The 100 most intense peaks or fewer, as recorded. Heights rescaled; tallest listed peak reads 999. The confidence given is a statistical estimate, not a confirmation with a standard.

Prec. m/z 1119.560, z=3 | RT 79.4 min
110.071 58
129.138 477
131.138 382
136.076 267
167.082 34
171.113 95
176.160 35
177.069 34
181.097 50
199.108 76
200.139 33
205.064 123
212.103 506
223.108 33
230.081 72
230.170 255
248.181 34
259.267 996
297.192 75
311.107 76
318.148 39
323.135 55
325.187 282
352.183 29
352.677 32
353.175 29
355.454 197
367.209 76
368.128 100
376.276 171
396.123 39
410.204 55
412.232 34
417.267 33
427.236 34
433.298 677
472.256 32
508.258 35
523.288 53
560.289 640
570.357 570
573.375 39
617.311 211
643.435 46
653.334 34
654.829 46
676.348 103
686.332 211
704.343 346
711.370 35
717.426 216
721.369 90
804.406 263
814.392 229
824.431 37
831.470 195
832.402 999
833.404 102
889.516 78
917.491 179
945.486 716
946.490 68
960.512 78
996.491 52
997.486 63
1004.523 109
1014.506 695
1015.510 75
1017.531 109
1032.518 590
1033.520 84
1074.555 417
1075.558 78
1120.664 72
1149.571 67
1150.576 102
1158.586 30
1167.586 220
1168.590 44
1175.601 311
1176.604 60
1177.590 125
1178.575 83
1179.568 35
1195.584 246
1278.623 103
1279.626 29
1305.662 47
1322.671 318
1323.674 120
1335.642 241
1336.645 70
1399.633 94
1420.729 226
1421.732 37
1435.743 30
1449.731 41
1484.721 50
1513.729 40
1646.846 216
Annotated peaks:
  376.276 y1 +K[TMT6plex]
  433.298 y2 +G
  570.357 y3 +H
  717.426 y4 +F
  831.470 y5 +N
  960.512 y6 +E
  1017.531 y7 +G
  1074.555 y8 +G
  1175.601 y9 +T
  1322.671 y10 +F
  1435.743 y11 +I
  1646.846 y13 +PN
  560.289 b4
  617.311 b5 +G
  704.343 b6 +S
  832.402 b7 +Q
  945.486 b8 +L
  1032.518 b9 +S
  1195.584 b10 +Y
  1399.633 b12 +M[Oxidation]G
  1158.586 y9-NH3
  686.332 b6-H2O
  814.392 b7-H2O
  1014.506 b9-H2O
  1278.623 b11-CH4SO
  1335.642 b12-CH4SO
  417.267 a3
  676.348 a6
  804.406 a7
  917.491 a8
  1004.523 a9
  1167.586 a10
  171.113 internal-GL
  177.069 internal-M[Oxidation]G-CO
  181.097 internal-PT-H2O
  199.108 internal-PT
  205.064 internal-M[Oxidation]G
  212.103 internal-PN
  311.107 internal-YM[Oxidation]
  318.148 internal-M[Oxidation]GL
  325.187 internal-PNI
  368.128 internal-YM[Oxidation]G
  410.204 internal-PTPN
  472.256 internal-PNIF
  523.288 internal-PTPNI
  110.071 imm. H
  136.076 imm. Y
  230.170 intact tag
  129.138 reporter ion
  131.138 reporter ion
  833.404 b7 M+1
  946.490 b8 M+1
  1015.510 b9-H2O M+1
  1033.520 b9 M+1
  1075.558 y8 M+1
  1168.590 a10 M+1
  1176.604 y9 M+1
  1279.626 b11-CH4SO M+1
  1323.674 y10 M+1
  1336.645 b12-CH4SO M+1
Interpretation: [TMT6plex]-GGTDGSQLSYM[Oxidation]GLPTPNIFTGGENFHGK[TMT6plex]
How sure: 99%
Monoisotopic mass: 3355.6549 Da
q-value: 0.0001
Taxon: Bacillus subtilis
Observed mass: 3355.658 Da
Residues whose order the peaks leave open: G1-D4, M11-G12, L13-T15, P16-N17

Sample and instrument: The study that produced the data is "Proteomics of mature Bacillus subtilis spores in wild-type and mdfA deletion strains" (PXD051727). The sample originates from Bacillus subtilis PY79. Sample conditions: strain: PY79; material: mature spores; extract: high pH reversed-phase peptide fraction; fraction: 5. Digestion was done with trypsin. The experiment used Orbitrap Fusion as its mass spectrometer.